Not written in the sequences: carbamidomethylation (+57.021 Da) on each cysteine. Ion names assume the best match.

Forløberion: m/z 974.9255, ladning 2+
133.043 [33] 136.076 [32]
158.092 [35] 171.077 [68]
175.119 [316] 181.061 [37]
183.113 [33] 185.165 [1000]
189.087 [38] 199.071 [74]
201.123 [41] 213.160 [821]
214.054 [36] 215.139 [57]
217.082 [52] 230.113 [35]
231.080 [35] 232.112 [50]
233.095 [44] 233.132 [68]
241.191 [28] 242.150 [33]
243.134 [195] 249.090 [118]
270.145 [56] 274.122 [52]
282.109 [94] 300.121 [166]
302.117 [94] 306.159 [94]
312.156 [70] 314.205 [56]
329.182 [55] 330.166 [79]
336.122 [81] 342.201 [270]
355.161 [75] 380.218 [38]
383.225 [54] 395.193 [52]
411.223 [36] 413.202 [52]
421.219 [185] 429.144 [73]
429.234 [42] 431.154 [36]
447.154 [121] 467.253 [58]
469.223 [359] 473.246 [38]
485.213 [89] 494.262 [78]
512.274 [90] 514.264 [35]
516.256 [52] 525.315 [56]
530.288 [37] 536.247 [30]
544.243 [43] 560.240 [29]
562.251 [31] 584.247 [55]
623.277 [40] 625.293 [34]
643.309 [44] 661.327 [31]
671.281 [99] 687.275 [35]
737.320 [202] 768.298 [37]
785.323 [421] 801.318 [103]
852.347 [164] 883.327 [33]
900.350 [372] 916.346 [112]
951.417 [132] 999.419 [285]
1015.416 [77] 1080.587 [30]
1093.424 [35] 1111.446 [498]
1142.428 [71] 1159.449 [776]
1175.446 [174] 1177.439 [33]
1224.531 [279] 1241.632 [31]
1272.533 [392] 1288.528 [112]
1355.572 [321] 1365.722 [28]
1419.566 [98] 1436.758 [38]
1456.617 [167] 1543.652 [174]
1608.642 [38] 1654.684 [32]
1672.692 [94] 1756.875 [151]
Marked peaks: 133.043 = imm. C(cam) | 136.076 = imm. Y | 158.092 = y_1-NH3 | 171.077 = internal-ST-H2O | 175.119 = y_1 | 185.165 = a_2 | 189.087 = internal-ST | 199.071 = internal-ES-H2O | 213.160 = b_2 | 215.139 = internal-LE-CO | 217.082 = internal-ES | 231.080 = internal-TM[Oxidation]-H2O | 243.134 = internal-LE | 249.090 = internal-TM[Oxidation] | 274.122 = internal-IC | 306.159 = y_2 | 312.156 = internal-LES-H2O | 314.205 = a_3 | 330.166 = internal-LES | 336.122 = internal-STM[Oxidation] | 342.201 = b_3 | 411.223 = b_4-H2O | 429.234 = b_4 | 469.223 = y_3 | 512.274 = b_5-H2O | 584.247 = y_4 | 671.281 = y_5 | 768.298 = y_6-NH3 | 785.323 = y_6 | 883.327 = y_7-NH3 | 900.350 = y_7 | 999.419 = y_8 | 1142.428 = y_9-NH3 | 1159.449 = y_9 | 1272.533 = y_10 | 1355.572 = y_11-CH4SO | 1419.566 = y_11 | 1456.617 = y_12-CH4SO | 1543.652 = y_13-CH4SO | 1672.692 = y_14-CH4SO
Likeliest peptide: VLESTM[Oxidation]ICVDNSDYMR
ID confidence: firm, 99%
Formula: C79H129N21O30S3 | Calculated monoisotopic mass: 1947.8376 Da | Share of listed intensity explained: 62% | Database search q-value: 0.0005

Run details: Organisms in this study: Spodoptera frugiperda and Trichoplusia ni. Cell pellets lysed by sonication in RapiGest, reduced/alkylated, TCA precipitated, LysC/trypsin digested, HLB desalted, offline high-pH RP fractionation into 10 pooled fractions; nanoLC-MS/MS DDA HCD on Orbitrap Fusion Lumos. Experimental condition: strain: Sf21; material: cells; extract: tryptic peptides, high pH reversed-phase prefractionated; method: MaxQuant Andromeda peak list, HCD FTMS. The protein sample was treated with trypsin for digestion. Peaks come from MaxQuant's processed lists, in which most multiply charged fragments are given as 1+.